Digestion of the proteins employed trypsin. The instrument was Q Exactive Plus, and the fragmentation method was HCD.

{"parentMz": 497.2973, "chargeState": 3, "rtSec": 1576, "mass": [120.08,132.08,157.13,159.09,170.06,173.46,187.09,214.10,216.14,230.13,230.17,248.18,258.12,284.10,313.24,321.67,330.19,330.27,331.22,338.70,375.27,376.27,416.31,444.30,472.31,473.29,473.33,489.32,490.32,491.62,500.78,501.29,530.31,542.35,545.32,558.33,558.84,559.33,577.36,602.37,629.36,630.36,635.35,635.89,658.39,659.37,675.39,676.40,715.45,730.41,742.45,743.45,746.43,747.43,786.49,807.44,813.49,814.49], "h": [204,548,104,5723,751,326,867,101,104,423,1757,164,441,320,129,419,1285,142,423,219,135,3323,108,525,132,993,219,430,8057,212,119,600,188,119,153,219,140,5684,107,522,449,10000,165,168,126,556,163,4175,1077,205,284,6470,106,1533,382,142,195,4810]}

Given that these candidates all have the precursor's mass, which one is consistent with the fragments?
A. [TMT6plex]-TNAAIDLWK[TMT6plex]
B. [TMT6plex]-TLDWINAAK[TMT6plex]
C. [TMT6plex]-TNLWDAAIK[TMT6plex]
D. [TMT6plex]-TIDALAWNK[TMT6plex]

Candidate D.

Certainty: very high, 99%
Identified fragments: 159.09 (immonium W), 230.13 (AW-CO internal), 230.17 (tag ion), 258.12 (AW internal), 330.19 (y3-NH3++), 331.22 (b1), 338.70 (y3++), 376.27 (y1), 416.31 (a2), 444.30 (b2), 472.31 (y2-H2O), 473.29 (y2-NH3), 490.32 (y2), 491.62 (parent-NH3+++), 559.33 (b3), 602.37 (a4), 630.36 (b4), 658.39 (y3-H2O), 659.37 (y3-NH3), 676.40 (y3), 715.45 (a5), 730.41 (y4-NH3), 743.45 (b5), 747.43 (y4), 786.49 (a6), 814.49 (b6)